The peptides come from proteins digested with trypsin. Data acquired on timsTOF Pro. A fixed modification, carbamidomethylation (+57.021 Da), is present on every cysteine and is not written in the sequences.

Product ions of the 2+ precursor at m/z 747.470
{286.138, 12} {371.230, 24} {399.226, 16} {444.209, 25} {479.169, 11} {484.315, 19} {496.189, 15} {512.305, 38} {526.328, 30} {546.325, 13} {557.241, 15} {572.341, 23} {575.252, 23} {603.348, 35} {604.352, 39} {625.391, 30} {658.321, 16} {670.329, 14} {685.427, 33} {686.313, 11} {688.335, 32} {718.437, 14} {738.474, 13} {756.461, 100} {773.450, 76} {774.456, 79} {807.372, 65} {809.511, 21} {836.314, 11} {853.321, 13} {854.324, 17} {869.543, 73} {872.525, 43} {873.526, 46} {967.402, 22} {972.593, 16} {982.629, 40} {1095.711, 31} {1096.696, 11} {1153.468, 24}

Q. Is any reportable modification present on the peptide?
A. No, none.

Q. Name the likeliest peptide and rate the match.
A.
#1 VADILLLALTNLPK, probability 99%

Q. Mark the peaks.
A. 756.461 (y7) | 869.543 (y8) | 982.629 (y9) | 512.305 (b5) | 685.427 (y6) | 1095.711 (y10) | 625.391 (b6) | 371.230 (a4) | 572.341 (y5) | 809.511 (b8) | 484.315 (a5) | 399.226 (b4) | 738.474 (b7) | 286.138 (b3)
Likely co-fragmented peptide: SGETEDSFIADLVVGLGTGQIK, 3+, precursor 746.05. Ions: 546.325 (y5) | 603.348 (y6) | 773.450 (y8) | 853.321 (b8)